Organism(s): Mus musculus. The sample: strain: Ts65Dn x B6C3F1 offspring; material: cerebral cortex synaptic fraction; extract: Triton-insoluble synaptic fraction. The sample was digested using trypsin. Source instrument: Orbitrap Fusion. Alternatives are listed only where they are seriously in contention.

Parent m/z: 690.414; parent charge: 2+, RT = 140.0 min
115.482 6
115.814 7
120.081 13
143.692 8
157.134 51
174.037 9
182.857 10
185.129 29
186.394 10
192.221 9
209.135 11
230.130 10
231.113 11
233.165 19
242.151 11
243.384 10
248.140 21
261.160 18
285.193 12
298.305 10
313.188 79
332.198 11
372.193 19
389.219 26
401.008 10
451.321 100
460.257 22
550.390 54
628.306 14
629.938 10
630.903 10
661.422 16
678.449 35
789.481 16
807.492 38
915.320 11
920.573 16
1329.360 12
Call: ALQFLEQVK(tmtpro)
Est. probability: 0.99
Modifications: a TMTpro tag on K9 | Chemical formula: C58[13C]7H107N13[15N]2O17 | Theoretical neutral mass: 1378.8145 Da | Matched intensity: 71% | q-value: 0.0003 | Protein: T-complex protein 1 subunit zeta (Cct6a, P80317) | Protein positions: 130-138 | Observed mass: 1378.813 Da | Order not fixed by the main ion series: A1-L2
Interpreted peaks:
imm F: 120.081
a(2): 157.134
b(2): 185.129
internal-FL-CO: 233.165
internal-LQ: 242.151
internal-FL: 261.160
a(3): 285.193
b(3): 313.188
internal-LQF: 389.219
y(1): 451.321
b(4): 460.257
y(2): 550.390
y(3)-NH3: 661.422
y(3): 678.449
y(4)-H2O: 789.481
y(4): 807.492
y(5): 920.573